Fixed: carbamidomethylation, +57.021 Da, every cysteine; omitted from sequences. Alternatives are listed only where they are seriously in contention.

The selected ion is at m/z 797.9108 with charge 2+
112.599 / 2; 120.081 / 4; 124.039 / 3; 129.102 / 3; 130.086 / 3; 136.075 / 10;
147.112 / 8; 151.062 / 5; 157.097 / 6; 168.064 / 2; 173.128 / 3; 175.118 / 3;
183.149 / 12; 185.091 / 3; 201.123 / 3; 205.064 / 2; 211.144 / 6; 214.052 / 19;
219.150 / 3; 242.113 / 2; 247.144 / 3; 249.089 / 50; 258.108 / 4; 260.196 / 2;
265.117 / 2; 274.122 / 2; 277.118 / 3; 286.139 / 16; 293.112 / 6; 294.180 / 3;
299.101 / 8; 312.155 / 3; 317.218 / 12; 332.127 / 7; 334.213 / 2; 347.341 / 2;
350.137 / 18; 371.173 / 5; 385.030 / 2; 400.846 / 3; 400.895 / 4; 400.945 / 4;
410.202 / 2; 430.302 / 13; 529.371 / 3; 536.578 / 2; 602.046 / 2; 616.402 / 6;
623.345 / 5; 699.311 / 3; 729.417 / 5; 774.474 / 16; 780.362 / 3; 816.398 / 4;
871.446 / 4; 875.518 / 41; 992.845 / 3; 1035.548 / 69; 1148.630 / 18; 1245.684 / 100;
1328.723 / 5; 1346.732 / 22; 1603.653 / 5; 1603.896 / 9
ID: TM(ox)TPICTGTSVIGIK
Chance of being right: 0.99
Other contenders: none close
Modified residues: oxidation on M2
Molecular formula: C67H119N17O23S2
Calculated mass: 1593.8106 Da
Mass error: -2.2 ppm
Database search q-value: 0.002
Precursor neutral mass: 1593.807 Da
What each peak is:
147.112: y1
260.196: y2
317.218: y3
430.302: y4
529.371: y5
616.402: y6
774.474: y8
875.518: y9
1035.548: y10
1148.630: y11
1245.684: y12
623.345: y12++
1346.732: y13
249.089: b2
350.137: b3
129.102: y1-H2O
130.086: y1-NH3
1328.723: y13-H2O
185.091: b2-CH4SO
286.139: b3-CH4SO
332.127: b3-H2O
183.149: internal-PI-CO
211.144: internal-PI
274.122: internal-IC
371.173: internal-PIC

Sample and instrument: Material from Schistosoma mansoni was analysed. Sample details: material: esophageal fragment of adult worm; time: adult, 45 days after mouse infection. Digestion of the proteins employed trypsin. These spectra were measured on Q Exactive HF.